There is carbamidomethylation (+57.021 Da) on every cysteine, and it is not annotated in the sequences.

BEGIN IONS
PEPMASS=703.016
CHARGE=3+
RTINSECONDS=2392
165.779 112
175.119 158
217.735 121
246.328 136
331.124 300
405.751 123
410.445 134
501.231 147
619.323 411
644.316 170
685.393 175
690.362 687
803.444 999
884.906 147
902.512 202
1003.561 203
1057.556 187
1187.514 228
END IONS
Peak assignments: 175.119 -> y1 +R, 619.323 -> y5, 690.362 -> y6 +A, 803.444 -> y7 +L, 902.512 -> y8 +V, 1003.561 -> y9 +T, 331.124 -> b3 +TND, 501.231 -> b5 +VA, 1187.514 -> b13-H2O
Potential peptides:
1) TNDVAGDGTTTATVLAQ(deam)AMIR [0.85]
2) none of these [0.15]
PTMs: deamidation on Q17
Molecular formula: C86H147N25O34S
Matched intensity: 72%
Cleavages seen: 8 of 20
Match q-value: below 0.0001
Residues the ladder does not order: T1-D3, V4-A5, G6-A12, Q17-I20

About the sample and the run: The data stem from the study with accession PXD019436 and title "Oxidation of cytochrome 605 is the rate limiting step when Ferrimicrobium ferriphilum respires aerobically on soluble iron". Derived from Ferrimicrobium acidiphilum DSM 19497. Sample conditions: strain: DSM 19497; material: cells. The sample was digested using trypsin. Which instrument and fragmentation? Orbitrap Fusion and HCD.